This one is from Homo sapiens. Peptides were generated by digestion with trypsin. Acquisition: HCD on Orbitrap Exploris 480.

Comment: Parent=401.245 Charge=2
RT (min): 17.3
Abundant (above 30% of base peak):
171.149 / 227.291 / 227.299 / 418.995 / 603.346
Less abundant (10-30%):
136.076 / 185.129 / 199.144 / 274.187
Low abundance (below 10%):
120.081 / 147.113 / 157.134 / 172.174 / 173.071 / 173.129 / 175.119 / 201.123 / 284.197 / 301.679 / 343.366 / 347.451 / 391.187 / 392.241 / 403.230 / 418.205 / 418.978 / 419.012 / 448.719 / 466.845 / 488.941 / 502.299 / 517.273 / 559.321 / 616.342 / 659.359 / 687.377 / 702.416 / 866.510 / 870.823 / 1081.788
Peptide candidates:
  VVTVEVR: high
Modifications: none
Bond coverage: 6 of 6
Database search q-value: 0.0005
Precursor neutral mass: 800.475 Da
Order not shown by the fragments: none
Identified fragments: 175.119 [y1]; 274.187 [y2]; 403.230 [y3]; 502.299 [y4]; 603.346 [y5]; 702.416 [y6]; 199.144 [b2]; 171.149 [a2]; 392.241 [p-H2O^2]